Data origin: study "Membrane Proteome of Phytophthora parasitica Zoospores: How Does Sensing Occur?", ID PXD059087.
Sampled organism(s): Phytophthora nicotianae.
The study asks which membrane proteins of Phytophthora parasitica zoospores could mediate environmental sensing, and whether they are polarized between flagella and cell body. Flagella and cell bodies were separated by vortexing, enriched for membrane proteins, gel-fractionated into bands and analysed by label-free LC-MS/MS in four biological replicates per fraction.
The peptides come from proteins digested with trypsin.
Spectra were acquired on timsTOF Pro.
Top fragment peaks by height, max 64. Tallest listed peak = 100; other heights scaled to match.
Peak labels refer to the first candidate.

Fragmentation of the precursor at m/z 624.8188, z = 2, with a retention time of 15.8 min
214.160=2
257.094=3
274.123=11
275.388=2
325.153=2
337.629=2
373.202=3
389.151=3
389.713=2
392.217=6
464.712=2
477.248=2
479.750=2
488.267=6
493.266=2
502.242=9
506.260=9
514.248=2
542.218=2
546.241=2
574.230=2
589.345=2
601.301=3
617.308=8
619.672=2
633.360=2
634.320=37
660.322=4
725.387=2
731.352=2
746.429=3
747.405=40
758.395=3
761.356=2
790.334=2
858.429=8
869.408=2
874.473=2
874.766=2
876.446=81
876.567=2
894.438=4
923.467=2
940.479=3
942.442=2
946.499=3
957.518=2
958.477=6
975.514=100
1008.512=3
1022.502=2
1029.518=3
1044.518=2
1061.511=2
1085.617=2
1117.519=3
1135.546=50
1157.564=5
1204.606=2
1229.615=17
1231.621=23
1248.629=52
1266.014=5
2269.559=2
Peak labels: 392.22 [y4]; 506.26 [y5]; 634.32 [y6]; 747.41 [y7]; 876.45 [y8]; 975.51 [y9]; 488.27 [y9^2+]; 1135.55 [y10]; 274.12 [b2]; 502.24 [b4]; 958.48 [b8]; 858.43 [y8-18]; 957.52 [y9-18]; 479.75 [y9-17^2+]; 1117.52 [y10-18]; 940.48 [b8-18]; 1248.63 [prec]; 389.15 [internal C(+57.02)VE]
Putative peptide: LC(+57.02)VEIQNTSGK
Probability correct: 99%
PTMs: carbamidomethylation on C2
Elemental formula: C51H89N15O19S
Explained intensity: 75%
Backbone bonds with an ion: 8 of 10
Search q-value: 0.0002
Observed mass: 1247.623 Da
Order not shown by the fragments: S9-K11